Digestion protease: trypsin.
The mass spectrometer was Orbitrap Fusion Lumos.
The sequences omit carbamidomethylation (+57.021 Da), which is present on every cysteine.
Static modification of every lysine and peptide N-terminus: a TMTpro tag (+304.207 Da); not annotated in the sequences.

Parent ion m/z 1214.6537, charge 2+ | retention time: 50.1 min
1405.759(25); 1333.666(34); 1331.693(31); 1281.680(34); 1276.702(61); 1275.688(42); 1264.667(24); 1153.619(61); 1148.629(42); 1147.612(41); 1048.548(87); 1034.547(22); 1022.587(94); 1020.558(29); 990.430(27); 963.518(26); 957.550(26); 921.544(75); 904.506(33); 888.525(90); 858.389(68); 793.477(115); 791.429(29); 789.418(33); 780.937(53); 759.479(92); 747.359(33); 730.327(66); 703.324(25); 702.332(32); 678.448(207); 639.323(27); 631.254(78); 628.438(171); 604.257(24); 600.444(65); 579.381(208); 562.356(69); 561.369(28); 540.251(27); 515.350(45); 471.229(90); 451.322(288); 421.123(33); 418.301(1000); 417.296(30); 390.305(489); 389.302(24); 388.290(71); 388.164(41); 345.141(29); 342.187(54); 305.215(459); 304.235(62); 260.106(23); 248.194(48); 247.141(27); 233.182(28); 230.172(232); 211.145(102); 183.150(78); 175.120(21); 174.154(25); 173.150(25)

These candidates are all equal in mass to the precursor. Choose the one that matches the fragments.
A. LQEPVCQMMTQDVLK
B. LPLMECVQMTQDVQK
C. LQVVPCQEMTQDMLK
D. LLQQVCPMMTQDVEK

B, i.e. LPLMECVQMTQDVQK. A count of matched b and y ions gives 2 for A, 16 for B, 2 for C and 3 for D.

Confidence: secure
Peak labels: 183.150 [int. PL-CO]; 211.145 [int. PL]; 260.106 [int. CV]; 305.215 [cleaved tag]; 342.187 [int. PLM]; 345.141 [int. TQD]; 388.164 [int. CVQ]; 390.305 [a1]; 418.301 [b1]; 421.123 [int. MEC]; 451.322 [y1]; 471.229 [int. PLME]; 515.350 [b2]; 561.369 [y2-H2O]; 562.356 [y2-NH3]; 579.381 [y2]; 600.444 [a3]; 628.438 [b3]; 678.448 [y3]; 730.327 [int. PLMECV]; 759.479 [b4]; 793.477 [y4]; 888.525 [b5]; 904.506 [y5-NH3]; 921.544 [y5]; 1020.558 [a6]; 1022.587 [y6]; 1048.548 [b6]; 1147.612 [b7]; 1153.619 [y7]; 1264.667 [y8-NH3]; 1275.688 [b8]; 1281.680 [y8]